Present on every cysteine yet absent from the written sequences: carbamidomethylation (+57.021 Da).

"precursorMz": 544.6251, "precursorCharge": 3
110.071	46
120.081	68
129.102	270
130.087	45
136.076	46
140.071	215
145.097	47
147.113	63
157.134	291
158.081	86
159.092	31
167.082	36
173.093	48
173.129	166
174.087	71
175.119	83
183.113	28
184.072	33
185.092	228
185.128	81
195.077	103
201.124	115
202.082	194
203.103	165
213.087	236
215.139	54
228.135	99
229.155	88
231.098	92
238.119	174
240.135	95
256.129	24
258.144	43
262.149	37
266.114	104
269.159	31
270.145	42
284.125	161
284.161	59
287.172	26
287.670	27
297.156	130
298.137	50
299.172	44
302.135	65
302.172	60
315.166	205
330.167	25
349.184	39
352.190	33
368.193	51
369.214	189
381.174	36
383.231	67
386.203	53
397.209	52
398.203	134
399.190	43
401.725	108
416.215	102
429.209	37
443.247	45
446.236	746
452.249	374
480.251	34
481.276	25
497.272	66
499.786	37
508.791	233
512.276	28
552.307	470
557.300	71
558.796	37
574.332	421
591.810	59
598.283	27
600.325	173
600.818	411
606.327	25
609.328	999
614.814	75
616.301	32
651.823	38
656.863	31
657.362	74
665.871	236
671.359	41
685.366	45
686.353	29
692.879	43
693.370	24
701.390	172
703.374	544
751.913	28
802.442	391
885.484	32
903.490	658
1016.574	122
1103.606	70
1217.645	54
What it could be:
  ETAINSLTVEKPSSR, 0.99
PTMs: none
Molecular formula: C68H118N20O26
Precursor mass error: +0.5 ppm
Order not shown by the fragments: none
Peaks accounted for:
175.119: y1
262.149: y2
349.184: y3
446.236: y4
574.332: y5
287.670: y5++
703.374: y6
352.190: y6++
802.442: y7
401.725: y7++
903.490: y8
452.249: y8++
1016.574: y9
508.791: y9++
1103.606: y10
552.307: y10++
1217.645: y11
609.328: y11++
665.871: y12++
701.390: y13++
751.913: y14++
231.098: b2
302.135: b3
429.209: y4-NH3
557.300: y5-NH3
685.366: y6-H2O
686.353: y6-NH3
885.484: y8-H2O
443.247: y8-H2O++
499.786: y9-H2O++
600.325: y11-H2O++
600.818: y11-NH3++
656.863: y12-H2O++
657.362: y12-NH3++
692.879: y13-NH3++
213.087: b2-H2O
284.125: b3-H2O
397.209: b4-H2O
598.283: b6-H2O
203.103: a2
145.097: int(TA-CO)
157.134: int(AI-CO)
167.082: int(PS-H2O)
173.093: int(TA)
173.129: int(SL-CO)
174.087: int(NS-CO)
183.113: int(SL-H2O)
184.072: int(NS-H2O)
185.092: int(PS)
185.128: int(AI)
201.124: int(SL)
202.082: int(NS)
215.139: int(LT)
228.135: int(IN)
240.135: int(EK-H2O)
258.144: int(EK)
284.161: int(SLT-H2O)
297.156: int(INS-H2O)
299.172: int(AIN)
302.172: int(SLT)
315.166: int(INS)
330.167: int(TVE)
386.203: int(AINS)
416.215: int(NSLT)

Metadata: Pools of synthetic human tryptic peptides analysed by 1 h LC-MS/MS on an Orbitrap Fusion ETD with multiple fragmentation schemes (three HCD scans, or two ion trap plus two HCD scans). Sample details: run type: standard. MS2 fragmentation method: HCD. The sample consists of synthetic peptides.